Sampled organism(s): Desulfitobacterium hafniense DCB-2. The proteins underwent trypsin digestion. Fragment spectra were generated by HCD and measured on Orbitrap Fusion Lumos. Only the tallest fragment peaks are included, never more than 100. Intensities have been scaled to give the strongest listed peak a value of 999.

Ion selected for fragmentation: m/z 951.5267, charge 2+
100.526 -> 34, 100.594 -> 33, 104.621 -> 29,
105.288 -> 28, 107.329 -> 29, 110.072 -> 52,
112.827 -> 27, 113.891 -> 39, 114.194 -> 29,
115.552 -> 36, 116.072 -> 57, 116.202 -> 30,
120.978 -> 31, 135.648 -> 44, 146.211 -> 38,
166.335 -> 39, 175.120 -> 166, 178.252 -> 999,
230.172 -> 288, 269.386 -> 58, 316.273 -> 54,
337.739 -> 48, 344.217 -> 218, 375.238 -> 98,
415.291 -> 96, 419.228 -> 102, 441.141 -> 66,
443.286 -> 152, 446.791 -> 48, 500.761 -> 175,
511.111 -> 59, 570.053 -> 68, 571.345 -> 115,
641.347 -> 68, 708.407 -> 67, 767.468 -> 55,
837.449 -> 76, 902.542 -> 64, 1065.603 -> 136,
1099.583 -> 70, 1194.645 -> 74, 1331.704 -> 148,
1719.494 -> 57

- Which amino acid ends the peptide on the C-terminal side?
  Arginine, i.e. R.

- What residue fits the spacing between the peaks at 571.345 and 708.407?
  The gap is 137.062, which matches histidine (H), residue mass 137.059.

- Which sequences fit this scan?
  [+229.1629]-NVQHEYVLSVESLR
Confidence: very strong

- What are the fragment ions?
  110.072 (imm. H) | 175.120 (y1) | 230.172 (whole tag) | 344.217 (b1) | 375.238 (y3) | 415.291 (a2) | 443.286 (b2) | 571.345 (b3) | 641.347 (b9-H2O 2+) | 708.407 (b4) | 837.449 (b5) | 902.542 (y8) | 1065.603 (y9) | 1099.583 (b7) | 1194.645 (y10) | 1331.704 (y11)

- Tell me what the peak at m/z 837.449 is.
  m/z 837.449 is identified as b5, representing the first 5 residues (NVQHE), charge 1+.